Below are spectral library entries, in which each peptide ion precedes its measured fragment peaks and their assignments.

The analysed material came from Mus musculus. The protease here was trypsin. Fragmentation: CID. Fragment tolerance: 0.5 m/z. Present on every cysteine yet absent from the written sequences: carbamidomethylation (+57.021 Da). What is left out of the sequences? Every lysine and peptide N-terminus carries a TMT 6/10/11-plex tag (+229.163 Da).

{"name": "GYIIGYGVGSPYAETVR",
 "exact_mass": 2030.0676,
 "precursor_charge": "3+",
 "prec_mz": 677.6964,
 "mzs": [367.49, 375.14, 418.13, 418.81, 448.84, 453.03, 461.78, 473.20, 474.24, 475.22, 477.31, 481.37, 490.24, 504.20, 513.60, 526.76, 527.84, 531.01, 539.63, 540.24, 555.42, 559.20, 563.07, 568.06, 568.83, 570.18, 574.08, 575.12, 584.89, 589.58, 590.32, 598.94, 599.73, 625.21, 626.84, 635.02, 636.57, 640.81, 642.45, 644.43, 645.16, 646.37, 648.07, 649.36, 650.03, 652.49, 653.98, 657.10, 659.55, 660.54, 662.81, 665.89, 666.90, 667.67, 668.72, 669.61, 670.61, 671.72, 673.05, 684.06, 690.64, 716.74, 717.46, 718.07, 718.87, 725.61, 726.64, 727.41, 733.21, 734.15, 755.55, 764.56, 771.18, 774.25, 779.08, 799.08, 817.04, 819.07, 828.87, 835.18, 836.35, 851.14, 857.21, 895.91, 896.96, 903.49, 920.25, 922.17, 923.20, 953.18, 954.23, 961.28, 962.24, 979.18, 980.25, 981.16, 1052.32, 1053.53, 1196.29, 1197.44],
 "intensities": [2.6, 4.0, 13.5, 4.4, 10.3, 2.6, 7.8, 7.5, 7.9, 2.3, 22.8, 5.9, 2.2, 2.3, 2.5, 50.4, 4.9, 2.5, 2.4, 2.5, 35.4, 3.4, 5.1, 3.6, 5.3, 2.3, 2.1, 2.9, 11.0, 2.9, 3.7, 39.8, 3.5, 4.3, 2.1, 4.3, 16.1, 2.0, 44.8, 3.3, 2.0, 1.9, 2.1, 3.8, 3.4, 2.6, 2.6, 4.3, 2.8, 2.8, 2.5, 24.0, 2.6, 7.6, 4.3, 3.1, 4.2, 100.0, 2.9, 2.1, 2.2, 3.5, 8.3, 6.8, 4.3, 2.0, 9.0, 4.5, 6.6, 2.1, 2.3, 4.9, 2.5, 2.2, 1.8, 3.0, 3.2, 2.4, 4.7, 28.1, 15.0, 1.8, 2.2, 2.4, 5.6, 2.1, 7.8, 13.5, 5.8, 11.5, 11.3, 5.0, 3.6, 20.5, 12.5, 2.0, 2.7, 2.5, 3.2, 4.2],
 "ann": ["", "y_3", "y_7^2+", "", "b_6^2+", "", "", "", "", "", "b_7^2+", "", "", "", "", "b_8^2+", "", "", "", "", "b_9^2+", "", "b_3", "", "", "", "", "y_5", "", "", "", "b_10^2+", "", "", "", "", "", "", "", "", "", "", "", "", "", "", "", "", "", "", "", "", "", "", "", "", "", "prec-H2O^3+", "", "", "", "", "", "", "", "", "", "", "b_5", "b_5 isotope", "", "", "", "", "", "", "", "", "", "y_7", "y_7 isotope", "", "", "", "", "", "", "y_8", "y_8 isotope", "b_7", "", "", "", "y_9", "y_9 isotope", "", "b_8", "", "", ""]}
Probability: 0.99

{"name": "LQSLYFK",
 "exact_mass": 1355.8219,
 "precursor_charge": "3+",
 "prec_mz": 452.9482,
 "mzs": [136.06, 237.47, 262.22, 268.93, 270.46, 295.15, 311.07, 313.39, 322.21, 327.29, 335.18, 336.24, 338.15, 343.67, 344.36, 357.15, 358.08, 375.07, 376.22, 377.21, 388.69, 395.91, 400.17, 403.82, 406.89, 408.04, 408.88, 412.63, 413.26, 415.28, 416.14, 416.98, 417.82, 426.78, 428.45, 431.34, 432.44, 434.97, 436.57, 437.26, 440.07, 442.06, 443.86, 445.70, 446.76, 448.18, 470.78, 473.08, 475.05, 477.18, 477.80, 489.27, 490.23, 491.34, 505.91, 522.23, 523.19, 524.13, 529.12, 530.08, 540.17, 541.36, 545.92, 558.19, 559.20, 602.00, 636.15, 643.31, 668.07, 670.39, 671.19, 672.21, 686.14, 687.20, 715.21, 834.22, 835.33],
 "intensities": [6.8, 1.0, 39.1, 2.5, 1.1, 2.3, 1.3, 2.6, 16.7, 20.8, 1.4, 27.4, 3.3, 52.1, 6.6, 1.1, 1.6, 1.1, 50.0, 7.0, 8.5, 1.2, 2.6, 4.0, 1.9, 1.5, 1.9, 1.1, 2.3, 1.1, 15.5, 4.3, 100.0, 1.1, 1.3, 1.8, 1.2, 12.7, 2.5, 1.6, 1.7, 3.9, 8.7, 1.6, 10.3, 5.3, 5.2, 1.6, 1.2, 1.2, 1.3, 18.4, 3.5, 44.7, 2.1, 1.6, 60.4, 14.5, 9.6, 2.3, 4.0, 1.5, 1.5, 9.5, 1.2, 1.0, 2.6, 1.4, 1.1, 2.8, 45.2, 11.6, 28.1, 9.2, 4.7, 23.3, 7.1],
 "ann": ["imm(Y)", "", "y_2^2+", "", "", "", "", "", "", "b_4-H2O^2+", "", "b_4^2+", "", "y_3^2+", "", "", "", "", "y_1", "y_1 isotope", "", "", "y_4^2+", "", "", "", "", "", "", "", "", "", "b_5^2+", "", "", "", "", "y_5-H2O^2+ or y_5-NH3^2+", "", "", "", "", "y_5^2+", "", "prec-H2O^3+", "", "", "", "", "", "", "", "", "b_6^2+", "", "", "y_2", "y_2 isotope", "", "", "b_3-H2O", "b_3-H2O isotope", "", "b_3", "b_3 isotope", "", "", "", "", "", "b_4", "b_4 isotope", "y_3", "y_3 isotope", "", "b_5", "b_5 isotope"]}
Probability: 0.99

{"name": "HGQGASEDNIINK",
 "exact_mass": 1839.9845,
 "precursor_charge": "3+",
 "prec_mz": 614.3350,
 "mzs": [230.14, 367.02, 370.06, 375.20, 376.22, 384.24, 424.08, 427.60, 434.59, 439.80, 441.14, 444.15, 448.77, 472.92, 473.74, 489.18, 490.14, 491.13, 495.14, 496.92, 497.90, 501.22, 506.24, 507.21, 512.10, 514.66, 532.97, 540.12, 540.95, 549.07, 552.08, 554.44, 555.61, 558.01, 559.15, 560.63, 561.97, 563.24, 565.09, 571.20, 572.22, 573.27, 578.96, 581.17, 582.17, 582.96, 585.09, 586.15, 588.00, 589.06, 591.25, 592.65, 593.61, 596.55, 597.41, 599.08, 599.83, 600.43, 603.06, 604.26, 605.46, 606.43, 608.42, 619.76, 626.17, 629.21, 631.91, 633.03, 638.08, 639.13, 653.79, 655.93, 662.27, 667.57, 668.31, 676.22, 677.59, 680.14, 681.32, 699.20, 716.23, 717.22, 724.78, 728.72, 733.28, 742.40, 767.00, 787.14, 798.11, 798.96, 830.24, 842.39, 843.76, 852.25, 858.45, 885.21, 896.36, 945.23, 1011.29, 1125.20],
 "intensities": [1.4, 2.7, 3.0, 1.3, 14.3, 2.3, 1.7, 1.2, 1.3, 3.4, 4.5, 1.2, 5.1, 2.3, 1.3, 2.8, 58.8, 9.3, 5.6, 1.9, 1.2, 2.3, 14.9, 1.3, 7.0, 2.5, 1.8, 1.7, 2.0, 3.4, 2.9, 11.6, 1.5, 2.7, 2.9, 2.5, 3.7, 100.0, 3.1, 1.7, 17.2, 3.2, 2.6, 3.7, 32.0, 2.7, 7.6, 6.4, 1.3, 1.5, 2.6, 2.2, 3.9, 9.3, 5.5, 8.9, 2.1, 1.2, 97.9, 11.2, 34.7, 2.9, 53.4, 62.1, 1.2, 14.0, 4.8, 1.9, 10.2, 2.6, 1.9, 7.6, 3.2, 7.0, 2.6, 75.1, 2.4, 3.8, 1.2, 1.4, 12.4, 2.4, 1.9, 1.4, 17.6, 1.4, 2.5, 4.8, 1.8, 1.3, 2.5, 1.2, 1.2, 3.4, 6.8, 1.3, 1.9, 1.9, 1.9, 1.4],
 "ann": ["", "b_1", "", "", "y_1", "b_6^2+", "", "", "", "", "", "", "b_7^2+", "", "", "", "y_2", "y_2 isotope", "", "", "", "", "b_8^2+", "", "", "", "", "", "", "", "b_3", "b_9-H2O^2+ or b_9-NH3^2+", "", "", "", "", "", "b_9^2+", "", "", "y_8-H2O^2+", "", "", "", "", "", "", "", "", "", "", "", "", "", "", "", "", "", "y_3", "", "", "", "prec-H2O^3+", "b_10^2+", "", "", "", "", "", "", "", "", "b_5-H2O", "", "", "b_11^2+", "", "b_5", "b_5 isotope", "", "y_4", "y_4 isotope", "", "", "b_12^2+", "", "", "", "", "", "y_5", "", "", "", "", "", "", "", "", ""]}
Probability: 0.99

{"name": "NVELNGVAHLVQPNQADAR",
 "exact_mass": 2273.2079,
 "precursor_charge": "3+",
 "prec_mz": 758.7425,
 "mzs": [246.16, 428.83, 478.17, 484.72, 526.10, 549.31, 561.98, 568.47, 572.19, 573.78, 582.28, 619.00, 622.69, 624.74, 625.44, 638.75, 660.19, 669.19, 679.84, 688.36, 696.79, 702.73, 717.37, 726.20, 727.35, 728.12, 732.42, 733.32, 738.50, 743.45, 744.21, 752.46, 761.99, 771.11, 772.16, 841.52, 842.20, 845.61, 851.97, 856.34, 881.07, 882.20, 899.28, 915.29, 916.15, 921.97, 955.34, 980.19, 998.49, 1006.91, 1015.00, 1026.36, 1027.41, 1111.48, 1503.71],
 "intensities": [2.2, 1.1, 1.2, 2.6, 1.2, 2.7, 1.4, 2.7, 1.5, 1.1, 22.9, 4.0, 3.2, 5.2, 1.0, 19.7, 2.0, 2.0, 1.9, 21.8, 1.4, 4.8, 1.2, 3.2, 1.7, 12.3, 100.0, 4.0, 4.7, 1.1, 1.5, 15.8, 2.2, 11.8, 2.4, 1.1, 1.6, 1.0, 1.6, 2.0, 1.2, 2.2, 6.8, 1.9, 1.1, 1.4, 2.0, 1.1, 17.1, 1.0, 18.6, 6.5, 1.1, 3.2, 1.2],
 "ann": ["y_2", "", "", "", "", "", "", "y_16^3+", "", "", "b_9^2+", "", "", "y_11^2+", "", "b_10^2+", "", "", "", "b_11^2+", "", "", "", "", "", "", "", "", "y_14^2+", "", "", "b_12^2+", "", "y_7", "y_7 isotope", "", "", "", "", "b_6", "", "y_8-NH3", "y_8", "", "", "", "", "", "y_9 or a_8", "", "b_17^2+", "b_8", "b_8 isotope", "y_10", "b_12"]}
Probability: 0.99